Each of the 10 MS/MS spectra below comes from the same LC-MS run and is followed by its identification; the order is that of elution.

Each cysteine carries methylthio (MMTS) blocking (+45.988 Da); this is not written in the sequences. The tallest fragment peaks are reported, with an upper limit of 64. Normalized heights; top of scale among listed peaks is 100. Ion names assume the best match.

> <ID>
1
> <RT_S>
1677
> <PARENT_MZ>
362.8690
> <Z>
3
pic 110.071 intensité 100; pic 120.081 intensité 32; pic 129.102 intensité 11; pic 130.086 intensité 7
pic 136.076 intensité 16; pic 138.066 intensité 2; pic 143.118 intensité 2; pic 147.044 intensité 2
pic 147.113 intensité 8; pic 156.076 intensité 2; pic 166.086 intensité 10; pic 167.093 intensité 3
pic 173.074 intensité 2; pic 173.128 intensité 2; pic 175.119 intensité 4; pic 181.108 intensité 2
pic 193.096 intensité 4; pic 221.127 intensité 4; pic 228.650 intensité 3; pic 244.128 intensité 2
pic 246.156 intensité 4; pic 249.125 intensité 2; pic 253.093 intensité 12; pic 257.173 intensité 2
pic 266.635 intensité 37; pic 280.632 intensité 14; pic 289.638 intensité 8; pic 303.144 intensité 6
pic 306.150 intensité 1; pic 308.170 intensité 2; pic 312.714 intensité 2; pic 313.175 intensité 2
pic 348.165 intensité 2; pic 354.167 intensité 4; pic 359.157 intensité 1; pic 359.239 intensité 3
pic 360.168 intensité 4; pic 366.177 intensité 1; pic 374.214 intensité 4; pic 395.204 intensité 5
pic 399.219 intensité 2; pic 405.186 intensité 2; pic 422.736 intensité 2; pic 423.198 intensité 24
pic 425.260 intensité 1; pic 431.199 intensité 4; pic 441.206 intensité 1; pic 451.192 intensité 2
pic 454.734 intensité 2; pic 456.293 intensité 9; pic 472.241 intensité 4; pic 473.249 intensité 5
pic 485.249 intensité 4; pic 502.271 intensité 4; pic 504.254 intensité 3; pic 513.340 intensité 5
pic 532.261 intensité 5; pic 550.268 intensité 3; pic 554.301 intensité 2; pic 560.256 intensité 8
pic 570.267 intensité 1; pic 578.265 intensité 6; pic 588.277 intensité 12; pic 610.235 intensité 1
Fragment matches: 175.119 y1 +R; 246.156 y2 +A; 374.214 y3 +Q; 502.271 y4 +Q; 244.128 b2 +KD; 359.157 b3 +D; 472.241 b4 +L; 485.249 y4-NH3
Top hit: KDDLLQQAR
Estimated probability: 90%
Modified residues: none
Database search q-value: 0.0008
Precursor neutral mass: 1085.585 Da

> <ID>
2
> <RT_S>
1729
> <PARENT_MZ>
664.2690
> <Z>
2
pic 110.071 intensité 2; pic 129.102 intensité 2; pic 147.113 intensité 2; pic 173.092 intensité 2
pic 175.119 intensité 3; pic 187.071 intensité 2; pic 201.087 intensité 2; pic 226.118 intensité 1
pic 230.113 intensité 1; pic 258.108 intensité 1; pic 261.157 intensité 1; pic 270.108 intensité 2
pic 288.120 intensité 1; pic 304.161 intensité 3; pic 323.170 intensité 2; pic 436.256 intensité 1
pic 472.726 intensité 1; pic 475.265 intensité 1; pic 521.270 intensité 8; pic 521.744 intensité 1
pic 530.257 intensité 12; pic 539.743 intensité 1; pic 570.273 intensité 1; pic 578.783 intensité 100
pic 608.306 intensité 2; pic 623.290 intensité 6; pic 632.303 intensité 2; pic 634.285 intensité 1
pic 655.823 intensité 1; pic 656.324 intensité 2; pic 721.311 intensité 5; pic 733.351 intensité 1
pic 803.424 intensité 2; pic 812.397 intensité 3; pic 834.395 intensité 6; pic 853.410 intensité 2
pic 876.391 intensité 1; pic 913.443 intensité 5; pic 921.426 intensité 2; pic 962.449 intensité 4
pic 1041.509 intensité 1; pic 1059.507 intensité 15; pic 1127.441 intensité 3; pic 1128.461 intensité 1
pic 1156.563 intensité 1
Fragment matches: 175.119 y1 +R; 475.265 y5; 733.351 y7 +EE; 834.395 y8 +T; 921.426 y9 +S; 1127.441 y11 +GC; 201.087 b2 +AE; 258.108 b3 +G; 173.092 a2; 230.113 a3
Top hit: AEGCSTEEGSGVR
Estimated probability: 90%
Modified residues: only the fixed ones
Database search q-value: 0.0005
Precursor neutral mass: 1326.523 Da
Further peaks fit a co-eluting peptide: ADTQTYQPYNK, charge 2, m/z 664.81; its peaks: 147.113 y1; 187.071 b2; 261.157 y2; 288.120 b3; 521.270 y4; 812.397 y6; 913.443 y7

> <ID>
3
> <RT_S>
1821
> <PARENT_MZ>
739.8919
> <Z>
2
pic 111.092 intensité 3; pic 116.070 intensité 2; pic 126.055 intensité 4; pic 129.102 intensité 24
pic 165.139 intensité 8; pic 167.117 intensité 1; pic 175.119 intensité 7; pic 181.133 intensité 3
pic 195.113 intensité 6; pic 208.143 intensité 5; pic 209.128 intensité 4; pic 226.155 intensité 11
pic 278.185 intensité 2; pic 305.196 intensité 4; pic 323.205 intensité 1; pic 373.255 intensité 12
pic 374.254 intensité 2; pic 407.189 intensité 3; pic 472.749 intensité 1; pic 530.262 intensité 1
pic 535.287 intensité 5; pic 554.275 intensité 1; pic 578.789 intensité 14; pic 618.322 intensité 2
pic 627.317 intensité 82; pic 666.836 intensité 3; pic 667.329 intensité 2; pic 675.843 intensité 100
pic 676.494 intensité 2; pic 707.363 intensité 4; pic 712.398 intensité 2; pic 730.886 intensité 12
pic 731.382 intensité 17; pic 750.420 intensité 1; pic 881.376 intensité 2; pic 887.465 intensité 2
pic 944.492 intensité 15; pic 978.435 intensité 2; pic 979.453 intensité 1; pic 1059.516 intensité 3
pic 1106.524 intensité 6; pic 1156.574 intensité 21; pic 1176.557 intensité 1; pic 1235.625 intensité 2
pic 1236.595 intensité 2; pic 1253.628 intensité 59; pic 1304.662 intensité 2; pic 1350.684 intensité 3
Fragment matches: 175.119 y1 +R; 373.255 y3 +VV; 750.420 y6 +YVD; 887.465 y7 +H; 944.492 y8 +G; 472.749 y8 2+; 1059.516 y9 +D; 530.262 y9 2+; 1156.574 y10 +P; 578.789 y10 2+; 1253.628 y11 +P; 627.317 y11 2+; 1350.684 y12 +P; 675.843 y12 2+; 226.155 b2 +KP; 323.205 b3 +P; 535.287 b5 +PD; 1106.524 b10; 1304.662 b12 +VV; 1235.625 y11-H2O; 1236.595 y11-NH3; 666.836 y12-H2O 2+; 667.329 y12-NH3 2+; 208.143 b2-H2O; 209.128 b2-NH3; 305.196 b3-H2O; 730.886 prec-H2O 2+; 731.382 prec-NH3 2+; 167.117 PP-CO internal; 195.113 PP internal; 407.189 PPPD internal
Top hit: KPPPDGHYVDVVR
Estimated probability: 99%
Modified residues: none
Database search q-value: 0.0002
Precursor neutral mass: 1477.769 Da

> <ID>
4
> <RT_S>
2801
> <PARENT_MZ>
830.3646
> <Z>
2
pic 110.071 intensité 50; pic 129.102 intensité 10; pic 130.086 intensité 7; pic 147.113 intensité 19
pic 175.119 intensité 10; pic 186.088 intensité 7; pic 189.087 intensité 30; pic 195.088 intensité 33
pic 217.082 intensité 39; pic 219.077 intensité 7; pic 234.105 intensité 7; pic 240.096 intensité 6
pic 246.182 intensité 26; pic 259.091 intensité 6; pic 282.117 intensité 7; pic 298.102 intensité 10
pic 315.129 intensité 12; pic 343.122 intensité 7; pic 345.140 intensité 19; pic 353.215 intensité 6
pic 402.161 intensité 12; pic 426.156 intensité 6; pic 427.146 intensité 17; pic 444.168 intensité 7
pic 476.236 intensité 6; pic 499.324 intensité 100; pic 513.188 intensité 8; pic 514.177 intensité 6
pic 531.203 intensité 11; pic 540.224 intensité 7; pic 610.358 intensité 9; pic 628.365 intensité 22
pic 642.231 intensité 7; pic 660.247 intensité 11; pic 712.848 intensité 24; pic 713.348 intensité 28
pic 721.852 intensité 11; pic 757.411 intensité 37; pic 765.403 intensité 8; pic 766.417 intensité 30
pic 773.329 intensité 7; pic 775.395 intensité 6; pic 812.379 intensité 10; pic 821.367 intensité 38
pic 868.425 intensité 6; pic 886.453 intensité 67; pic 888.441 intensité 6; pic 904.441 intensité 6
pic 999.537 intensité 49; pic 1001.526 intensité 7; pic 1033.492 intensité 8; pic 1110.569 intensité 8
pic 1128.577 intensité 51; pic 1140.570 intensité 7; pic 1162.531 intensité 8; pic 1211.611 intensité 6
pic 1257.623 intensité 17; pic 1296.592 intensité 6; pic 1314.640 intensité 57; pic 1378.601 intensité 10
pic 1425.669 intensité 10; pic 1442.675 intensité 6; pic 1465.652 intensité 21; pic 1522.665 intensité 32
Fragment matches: 175.119 y1 +R; 775.395 y6; 904.441 y7 +E; 1033.492 y8 +E; 1162.531 y9 +E; 1378.601 y11 +SE; 1465.652 y12 +S; 1522.665 y13 +G; 195.088 b2 +HG; 282.117 b3 +S; 757.411 y6-H2O; 886.453 y7-H2O; 821.367 prec-H2O 2+; 110.071 immonium H
Top hit: HGSSEEEEWLTAER
Estimated probability: 99%
Modified residues: none
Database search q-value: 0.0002
Precursor neutral mass: 1658.715 Da

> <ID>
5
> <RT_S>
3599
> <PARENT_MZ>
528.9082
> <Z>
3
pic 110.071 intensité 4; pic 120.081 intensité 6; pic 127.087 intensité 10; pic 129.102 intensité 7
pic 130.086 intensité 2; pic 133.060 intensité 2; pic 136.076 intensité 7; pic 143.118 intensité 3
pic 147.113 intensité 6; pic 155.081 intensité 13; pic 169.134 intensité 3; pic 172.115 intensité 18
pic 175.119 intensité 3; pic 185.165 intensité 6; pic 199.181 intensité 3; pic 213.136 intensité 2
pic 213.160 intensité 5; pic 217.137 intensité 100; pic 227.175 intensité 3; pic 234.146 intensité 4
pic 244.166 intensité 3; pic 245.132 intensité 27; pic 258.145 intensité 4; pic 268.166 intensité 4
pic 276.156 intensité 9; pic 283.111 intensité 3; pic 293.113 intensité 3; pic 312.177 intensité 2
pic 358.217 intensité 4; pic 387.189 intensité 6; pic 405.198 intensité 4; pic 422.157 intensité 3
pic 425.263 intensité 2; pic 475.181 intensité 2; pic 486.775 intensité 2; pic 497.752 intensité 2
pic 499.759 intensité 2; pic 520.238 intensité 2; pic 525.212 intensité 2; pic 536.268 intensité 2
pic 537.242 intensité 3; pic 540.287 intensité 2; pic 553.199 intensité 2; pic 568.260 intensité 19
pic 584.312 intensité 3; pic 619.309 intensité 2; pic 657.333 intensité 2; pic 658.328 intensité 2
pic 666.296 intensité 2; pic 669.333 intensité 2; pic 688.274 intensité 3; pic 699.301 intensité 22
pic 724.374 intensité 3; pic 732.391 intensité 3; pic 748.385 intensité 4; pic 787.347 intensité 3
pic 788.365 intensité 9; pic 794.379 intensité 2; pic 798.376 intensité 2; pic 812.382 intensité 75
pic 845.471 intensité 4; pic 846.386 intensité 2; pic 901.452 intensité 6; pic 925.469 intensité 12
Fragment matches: 175.119 y1 +R; 312.177 y2 +H; 425.263 y3 +L; 213.136 y3 2+; 540.287 y4 +D; 669.333 y5 +E; 798.376 y6 +E; 525.212 b4; 688.274 b5 +Y; 787.347 b6 +V; 110.071 immonium H; 120.081 immonium F; 136.076 immonium Y
Top hit: (pyro)-QEFHYVEEDLHR
Estimated probability: 90%
Modified residues: cyclisation to pyroglutamate on the N-terminus
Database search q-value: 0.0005
Precursor neutral mass: 1583.703 Da
Further peaks fit a co-eluting peptide: MILMYEEK, charge 2, m/z 528.76; its peaks: 147.113 y1; 245.132 b2; 276.156 y2; 358.217 b3; 405.198 y3; 568.260 y4; 699.301 y5; 812.382 y6; 925.469 y7

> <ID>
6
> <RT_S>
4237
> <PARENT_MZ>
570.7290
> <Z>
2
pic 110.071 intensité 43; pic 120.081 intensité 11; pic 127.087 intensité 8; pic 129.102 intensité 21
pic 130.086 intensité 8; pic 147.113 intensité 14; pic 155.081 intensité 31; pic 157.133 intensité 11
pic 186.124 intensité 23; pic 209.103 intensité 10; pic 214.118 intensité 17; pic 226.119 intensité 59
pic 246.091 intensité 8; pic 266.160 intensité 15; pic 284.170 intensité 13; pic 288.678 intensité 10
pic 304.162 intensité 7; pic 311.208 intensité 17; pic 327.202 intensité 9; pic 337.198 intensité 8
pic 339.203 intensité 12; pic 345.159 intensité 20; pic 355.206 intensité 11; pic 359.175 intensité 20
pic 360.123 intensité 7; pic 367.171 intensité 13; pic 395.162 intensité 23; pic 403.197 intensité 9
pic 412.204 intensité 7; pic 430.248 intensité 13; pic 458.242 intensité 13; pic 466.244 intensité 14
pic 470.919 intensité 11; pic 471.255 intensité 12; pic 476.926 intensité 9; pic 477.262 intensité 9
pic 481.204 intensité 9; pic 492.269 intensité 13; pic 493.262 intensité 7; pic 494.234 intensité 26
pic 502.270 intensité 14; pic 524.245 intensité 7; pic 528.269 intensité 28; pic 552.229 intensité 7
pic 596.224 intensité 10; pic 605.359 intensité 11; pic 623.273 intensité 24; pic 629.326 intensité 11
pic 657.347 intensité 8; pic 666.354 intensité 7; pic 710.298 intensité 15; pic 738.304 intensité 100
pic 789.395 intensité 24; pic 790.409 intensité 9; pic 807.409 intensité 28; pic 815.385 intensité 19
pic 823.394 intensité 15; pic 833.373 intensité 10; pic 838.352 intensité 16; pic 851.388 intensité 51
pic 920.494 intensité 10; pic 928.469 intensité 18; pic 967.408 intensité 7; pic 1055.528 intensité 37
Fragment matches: 552.229 y4; 623.273 y5 +A; 710.298 y6 +S; 838.352 y8 +GA; 967.408 y9 +E; 360.123 b3 +(ac)-MEG
Top hit: (ac)-MEGASAECVR
Estimated probability: 90%
Modified residues: acetylation on the N-terminus
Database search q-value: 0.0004
Precursor neutral mass: 1139.443 Da

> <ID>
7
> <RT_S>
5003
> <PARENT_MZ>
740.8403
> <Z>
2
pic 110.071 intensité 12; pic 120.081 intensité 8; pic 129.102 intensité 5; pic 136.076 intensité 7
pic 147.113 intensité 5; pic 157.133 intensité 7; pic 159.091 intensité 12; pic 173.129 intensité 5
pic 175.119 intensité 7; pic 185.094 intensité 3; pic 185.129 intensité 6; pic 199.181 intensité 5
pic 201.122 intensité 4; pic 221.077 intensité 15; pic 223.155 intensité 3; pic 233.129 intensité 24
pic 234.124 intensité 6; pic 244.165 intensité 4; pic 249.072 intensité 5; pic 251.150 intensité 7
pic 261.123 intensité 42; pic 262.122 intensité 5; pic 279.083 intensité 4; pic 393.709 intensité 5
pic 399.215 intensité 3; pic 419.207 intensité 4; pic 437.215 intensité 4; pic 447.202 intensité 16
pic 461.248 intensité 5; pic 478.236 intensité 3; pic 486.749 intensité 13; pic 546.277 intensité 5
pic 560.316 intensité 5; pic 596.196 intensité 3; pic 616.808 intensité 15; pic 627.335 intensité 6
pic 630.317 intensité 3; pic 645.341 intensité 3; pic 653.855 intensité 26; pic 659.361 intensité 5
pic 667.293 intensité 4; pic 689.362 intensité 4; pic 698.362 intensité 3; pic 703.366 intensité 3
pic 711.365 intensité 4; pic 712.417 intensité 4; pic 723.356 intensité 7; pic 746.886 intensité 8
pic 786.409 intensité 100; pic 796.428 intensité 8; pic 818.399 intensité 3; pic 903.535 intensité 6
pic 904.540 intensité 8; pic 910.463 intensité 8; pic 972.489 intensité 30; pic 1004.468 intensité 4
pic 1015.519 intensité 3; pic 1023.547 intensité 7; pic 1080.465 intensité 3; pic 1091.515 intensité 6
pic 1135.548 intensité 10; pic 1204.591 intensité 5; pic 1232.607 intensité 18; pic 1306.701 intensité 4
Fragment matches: 175.119 y1 +R; 461.248 y4 +GTQ; 560.316 y5 +V; 689.362 y6 +E; 786.409 y7 +P; 393.709 y7 2+; 972.489 y8 +W; 486.749 y8 2+; 1135.548 y9 +Y; 1232.607 y10 +P; 616.808 y10 2+; 249.072 b2 +CV; 478.236 y8-NH3 2+; 221.077 a2; 233.129 PY-CO internal; 261.123 PY internal; 447.202 PYW internal; 136.076 immonium Y; 159.091 immonium W
Top hit: CVPYWPEVGTQR
Estimated probability: 99%
Modified residues: only the fixed ones
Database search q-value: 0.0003
Precursor neutral mass: 1479.666 Da

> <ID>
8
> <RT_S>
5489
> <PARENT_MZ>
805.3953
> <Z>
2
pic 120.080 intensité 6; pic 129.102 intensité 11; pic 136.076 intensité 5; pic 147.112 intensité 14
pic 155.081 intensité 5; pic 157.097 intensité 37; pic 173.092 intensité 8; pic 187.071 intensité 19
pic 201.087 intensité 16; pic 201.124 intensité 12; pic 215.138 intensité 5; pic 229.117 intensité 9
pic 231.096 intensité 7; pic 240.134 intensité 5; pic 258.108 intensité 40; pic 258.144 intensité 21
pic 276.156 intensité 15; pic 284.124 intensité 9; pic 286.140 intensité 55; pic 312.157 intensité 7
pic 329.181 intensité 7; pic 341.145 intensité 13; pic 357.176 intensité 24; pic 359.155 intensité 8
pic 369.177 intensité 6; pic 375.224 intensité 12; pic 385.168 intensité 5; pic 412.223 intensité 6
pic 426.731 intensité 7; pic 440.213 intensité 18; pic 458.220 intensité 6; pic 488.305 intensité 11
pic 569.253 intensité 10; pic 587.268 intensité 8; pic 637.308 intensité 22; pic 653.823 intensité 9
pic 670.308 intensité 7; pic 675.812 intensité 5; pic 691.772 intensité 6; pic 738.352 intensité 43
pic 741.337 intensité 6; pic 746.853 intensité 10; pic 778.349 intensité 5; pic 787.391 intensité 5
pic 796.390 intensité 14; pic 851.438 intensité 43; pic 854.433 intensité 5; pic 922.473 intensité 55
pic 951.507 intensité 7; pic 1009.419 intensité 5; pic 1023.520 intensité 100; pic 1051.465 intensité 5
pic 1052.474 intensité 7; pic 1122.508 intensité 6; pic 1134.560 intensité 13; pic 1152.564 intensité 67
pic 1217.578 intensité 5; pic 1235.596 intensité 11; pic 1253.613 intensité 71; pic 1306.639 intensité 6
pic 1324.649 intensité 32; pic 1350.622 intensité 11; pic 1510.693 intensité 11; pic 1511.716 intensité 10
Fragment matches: 147.112 y1 +K; 276.156 y2 +E; 375.224 y3 +V; 488.305 y4 +L; 637.308 y5 +C; 738.352 y6 +T; 851.438 y7 +L; 922.473 y8 +A; 1023.520 y9 +T; 1152.564 y10 +E; 1253.613 y11 +T; 1324.649 y12 +A; 157.097 b2 +VG; 286.140 b3 +E; 357.176 b4 +A; 458.220 b5 +T; 587.268 b6 +E; 1134.560 y10-H2O; 1235.596 y11-H2O; 1306.639 y12-H2O; 653.823 y12-H2O 2+; 746.853 y14-H2O 2+; 440.213 b5-H2O; 569.253 b6-H2O; 670.308 b7-H2O; 741.337 b8-H2O; 854.433 b9-H2O; 129.102 a2; 258.144 a3; 329.181 a4; 796.390 prec-H2O 2+; 155.081 AT-H2O internal; 173.092 AT internal; 187.071 GE internal; 201.087 EA internal; 201.124 VE-CO internal; 215.138 LT internal; 229.117 VE internal; 231.096 TE internal; 258.108 GEA internal; 359.155 GEAT internal
Top hit: VGEATETALTCLVEK
Estimated probability: 99%
Modified residues: only the fixed ones
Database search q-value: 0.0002
Precursor neutral mass: 1608.776 Da

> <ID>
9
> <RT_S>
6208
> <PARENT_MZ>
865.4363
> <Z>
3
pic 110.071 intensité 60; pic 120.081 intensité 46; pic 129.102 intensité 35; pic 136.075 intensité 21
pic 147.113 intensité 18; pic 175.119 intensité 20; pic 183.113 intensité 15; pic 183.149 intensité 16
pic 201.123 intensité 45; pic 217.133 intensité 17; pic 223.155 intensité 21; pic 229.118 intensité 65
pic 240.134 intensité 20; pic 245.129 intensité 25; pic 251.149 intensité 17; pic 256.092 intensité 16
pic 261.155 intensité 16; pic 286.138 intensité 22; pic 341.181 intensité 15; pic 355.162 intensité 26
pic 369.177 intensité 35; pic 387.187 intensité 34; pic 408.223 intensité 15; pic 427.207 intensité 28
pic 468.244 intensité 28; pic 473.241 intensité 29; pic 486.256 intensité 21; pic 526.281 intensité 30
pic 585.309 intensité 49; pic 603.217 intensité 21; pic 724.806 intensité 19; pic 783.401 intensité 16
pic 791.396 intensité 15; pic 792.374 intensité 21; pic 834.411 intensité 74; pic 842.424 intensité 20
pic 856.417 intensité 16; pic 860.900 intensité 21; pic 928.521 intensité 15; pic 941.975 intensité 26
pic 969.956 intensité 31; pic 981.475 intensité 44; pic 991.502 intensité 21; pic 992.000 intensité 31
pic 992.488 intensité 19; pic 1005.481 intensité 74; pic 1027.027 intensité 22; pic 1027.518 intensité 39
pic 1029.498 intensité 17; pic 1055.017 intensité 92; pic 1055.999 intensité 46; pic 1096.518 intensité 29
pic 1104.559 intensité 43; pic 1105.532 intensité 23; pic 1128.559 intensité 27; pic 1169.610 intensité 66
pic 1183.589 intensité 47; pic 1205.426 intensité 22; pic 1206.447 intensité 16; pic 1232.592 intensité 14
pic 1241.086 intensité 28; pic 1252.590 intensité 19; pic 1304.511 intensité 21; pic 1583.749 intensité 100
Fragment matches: 147.113 y1 +K; 261.155 y2 +N; 408.223 y3 +F; 369.177 y6 2+ +NSQ; 834.411 y7 +P; 981.475 y8 +F; 1096.518 y9 +D; 1252.590 y11 +GV; 1583.749 y14 +PSF; 792.374 y14 2+; 860.900 y15 2+ +H; 969.956 y17 2+ +AF; 1005.481 y18 2+ +A; 1055.017 y19 2+ +V; 1104.559 y20 2+ +V; 1183.589 y22 2+ +GT; 1241.086 y23 2+ +D; 229.118 b2 +LD; 286.138 b3 +G; 387.187 b4 +T; 486.256 b5 +V; 129.102 y1-H2O; 1232.592 y23-NH3 2+; 468.244 b5-H2O; 201.123 a2; 217.133 FP-CO internal; 245.129 FP internal; 427.207 AAFH internal; 110.071 immonium H; 120.081 immonium F
Top hit: LDGTVVAAFHPSFGVDFPNSQFNK
Estimated probability: 90%
Modified residues: none
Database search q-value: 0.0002
Precursor neutral mass: 2593.287 Da

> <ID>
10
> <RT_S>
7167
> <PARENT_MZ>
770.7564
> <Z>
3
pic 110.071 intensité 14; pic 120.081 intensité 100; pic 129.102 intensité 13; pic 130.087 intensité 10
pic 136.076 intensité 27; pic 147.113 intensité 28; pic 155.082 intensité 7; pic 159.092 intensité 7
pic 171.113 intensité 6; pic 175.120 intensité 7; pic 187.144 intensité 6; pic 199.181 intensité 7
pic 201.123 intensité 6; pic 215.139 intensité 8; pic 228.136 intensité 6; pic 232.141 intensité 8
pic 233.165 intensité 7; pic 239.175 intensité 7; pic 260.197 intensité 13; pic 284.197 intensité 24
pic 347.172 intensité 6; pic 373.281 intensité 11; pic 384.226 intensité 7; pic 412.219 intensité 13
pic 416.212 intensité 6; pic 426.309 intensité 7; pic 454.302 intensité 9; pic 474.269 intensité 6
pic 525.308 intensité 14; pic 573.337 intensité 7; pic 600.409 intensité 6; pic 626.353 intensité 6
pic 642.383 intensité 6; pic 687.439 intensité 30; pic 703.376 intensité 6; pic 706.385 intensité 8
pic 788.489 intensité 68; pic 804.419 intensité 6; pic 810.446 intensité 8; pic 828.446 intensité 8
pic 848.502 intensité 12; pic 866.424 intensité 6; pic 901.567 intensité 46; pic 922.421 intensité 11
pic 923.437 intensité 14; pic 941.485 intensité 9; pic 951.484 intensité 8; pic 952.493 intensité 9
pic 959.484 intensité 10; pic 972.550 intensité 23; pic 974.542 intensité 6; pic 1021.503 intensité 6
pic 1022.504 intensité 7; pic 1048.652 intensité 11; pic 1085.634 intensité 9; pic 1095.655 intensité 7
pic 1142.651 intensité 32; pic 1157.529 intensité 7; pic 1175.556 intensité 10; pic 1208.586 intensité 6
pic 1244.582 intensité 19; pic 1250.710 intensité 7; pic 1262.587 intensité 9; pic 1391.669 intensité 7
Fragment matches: 147.113 y1 +K; 260.197 y2 +L; 373.281 y3 +L; 187.144 y3 2+; 600.409 y5 +QV; 687.439 y6 +S; 788.489 y7 +T; 901.567 y8 +L; 1048.652 y9 +F; 1250.710 y11 +DS; 155.082 b2 +GP; 412.219 b5 +TGV; 525.308 b6 +I; 626.353 b7 +T; 828.446 b9 +TT; 959.484 b10 +M; 1175.556 b12 +TD; 1262.587 b13 +S; 129.102 y1-H2O; 130.087 y1-NH3; 810.446 b9-H2O; 941.485 b10-H2O; 1244.582 b13-H2O; 1391.669 b14-H2O; 228.136 a3; 384.226 a5; 215.139 IT internal; 416.212 TSQV internal; 454.302 QVLL internal; 120.081 immonium F
Top hit: GPTGVITTTMTDSFLTSQVLLK
Estimated probability: 90%
Modified residues: none
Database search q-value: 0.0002
Precursor neutral mass: 2309.247 Da

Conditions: The sample material stems from Rattus norvegicus. Conditions of this sample: strain: BXH6 recombinant inbred; material: liver; genotype: Tuft1 nonsense mutant. Proteolysis was carried out with trypsin. MS2 spectra: HCD, acquired on Orbitrap Exploris 480.